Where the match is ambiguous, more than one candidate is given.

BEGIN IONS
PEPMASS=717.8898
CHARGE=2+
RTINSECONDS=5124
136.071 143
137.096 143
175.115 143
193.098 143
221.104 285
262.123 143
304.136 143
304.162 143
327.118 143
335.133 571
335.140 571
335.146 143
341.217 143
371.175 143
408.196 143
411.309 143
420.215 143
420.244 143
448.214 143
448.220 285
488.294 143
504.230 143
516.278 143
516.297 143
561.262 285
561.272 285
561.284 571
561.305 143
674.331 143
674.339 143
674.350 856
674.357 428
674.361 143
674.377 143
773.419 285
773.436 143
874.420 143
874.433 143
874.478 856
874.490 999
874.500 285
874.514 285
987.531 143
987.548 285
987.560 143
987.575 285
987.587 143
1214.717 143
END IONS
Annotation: 304.162 -> y2 +ER, 561.262 -> y5 +GAE, 674.350 -> y6 +L, 773.419 -> y7 +V, 874.478 -> y8 +T, 987.548 -> y9 +L, 335.133 -> b3 +GYN, 448.220 -> b4 +L, 561.305 -> b5 +L, 874.500 -> b8 +TVL, 193.098 -> a2, 341.217 -> internal NLL
Proposed peptide: GYNLLTVLGAEER
Confidence in the match: 99%
Alternative assignments: none close
Modifications: none | Molecular formula: C63H103N17O21 | Intensity explained: 36% | Backbone bonds with an ion: 7 of 12 | Protein match: Chlorophyll a-b binding protein, chloroplastic (lhcb5, Q9FEK6) | Protein positions: 273-285 | Neutral mass: 1433.765 Da | Order taken from the database: G1-N3, G9-E11, E12-R13

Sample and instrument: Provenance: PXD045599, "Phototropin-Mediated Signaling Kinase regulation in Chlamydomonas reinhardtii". Taxon: Chlamydomonas reinhardtii. Proteins were subjected to digestion with trypsin. The spectra were recorded on TripleTOF 5600.